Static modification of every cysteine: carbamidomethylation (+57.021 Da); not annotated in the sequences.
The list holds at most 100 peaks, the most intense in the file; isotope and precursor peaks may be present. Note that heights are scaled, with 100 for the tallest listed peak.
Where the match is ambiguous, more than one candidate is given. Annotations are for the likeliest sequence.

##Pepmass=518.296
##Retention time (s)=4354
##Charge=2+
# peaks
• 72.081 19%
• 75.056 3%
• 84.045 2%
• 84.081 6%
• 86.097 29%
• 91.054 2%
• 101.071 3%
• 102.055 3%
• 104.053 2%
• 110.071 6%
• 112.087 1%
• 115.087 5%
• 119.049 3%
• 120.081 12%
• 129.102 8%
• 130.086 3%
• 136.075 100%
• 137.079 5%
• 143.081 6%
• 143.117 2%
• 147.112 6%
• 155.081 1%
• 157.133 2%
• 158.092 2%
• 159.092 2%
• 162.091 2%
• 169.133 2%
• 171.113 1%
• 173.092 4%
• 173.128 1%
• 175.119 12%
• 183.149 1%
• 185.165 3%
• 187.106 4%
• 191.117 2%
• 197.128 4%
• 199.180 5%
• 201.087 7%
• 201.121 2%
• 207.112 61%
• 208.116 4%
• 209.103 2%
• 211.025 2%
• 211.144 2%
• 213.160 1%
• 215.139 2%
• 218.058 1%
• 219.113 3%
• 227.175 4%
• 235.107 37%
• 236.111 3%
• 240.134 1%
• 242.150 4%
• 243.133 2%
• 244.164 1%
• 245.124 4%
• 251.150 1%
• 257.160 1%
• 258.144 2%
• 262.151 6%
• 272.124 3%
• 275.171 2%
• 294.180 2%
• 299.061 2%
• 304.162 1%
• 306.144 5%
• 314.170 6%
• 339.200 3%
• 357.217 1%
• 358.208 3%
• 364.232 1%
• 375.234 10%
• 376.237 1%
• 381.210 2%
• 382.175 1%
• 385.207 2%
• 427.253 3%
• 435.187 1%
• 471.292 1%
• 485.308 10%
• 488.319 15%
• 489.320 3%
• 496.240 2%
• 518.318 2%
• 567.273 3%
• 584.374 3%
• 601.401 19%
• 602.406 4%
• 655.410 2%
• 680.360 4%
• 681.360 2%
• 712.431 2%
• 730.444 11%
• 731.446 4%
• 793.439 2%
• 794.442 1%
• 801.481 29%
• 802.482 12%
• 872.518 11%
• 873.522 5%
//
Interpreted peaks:
175.119 → y1 +R
262.151 → y2 +S
375.234 → y3 +L
488.319 → y4 +L
601.401 → y5 +L
730.444 → y6 +E
801.481 → y7 +A
872.518 → y8 +A
235.107 → b2 +YA
306.144 → b3 +A
435.187 → b4 +E
158.092 → y1-NH3
245.124 → y2-NH3
358.208 → y3-NH3
471.292 → y4-NH3
584.374 → y5-NH3
712.431 → y6-H2O
357.217 → y6-NH3^2+
207.112 → a2
115.087 → AA-CO internal
143.081 → AA internal
173.092 → AE-CO internal
173.128 → LS-CO internal
199.180 → LL-CO internal
201.087 → AE internal
201.121 → LS internal
215.139 → EL-CO internal
227.175 → LL internal
243.133 → EL internal
272.124 → AAE internal
314.170 → AEL internal
385.207 → AAEL internal
427.253 → AELL internal
84.045 → E-H2O immonium
86.097 → L/I immonium
102.055 → E immonium
112.087 → R-NH3 immonium
136.075 → Y immonium
137.079 → Y immonium 13C
208.116 → a2 13C
236.111 → b2 13C
376.237 → y3 13C
489.320 → y4 13C
602.406 → y5 13C
731.446 → y6 13C
873.522 → y8 13C
Leading candidate: YAAELLLSR
Assignment confidence: high
Elemental formula: C47H78N12O14
Calculated monoisotopic mass: 1034.5760 Da
Bond coverage: 8 of 8
Further peaks fit a co-eluting peptide: AYFAVPLQK (2+, m/z 518.80): y1 147.112, y2 275.171, b3 382.175, y4 485.308, y6 655.410, y7 802.482

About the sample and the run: Conditions of this sample: organism: human gut metagenome; material: feces. Cleavage enzyme: trypsin. Data acquired on Q Exactive HF.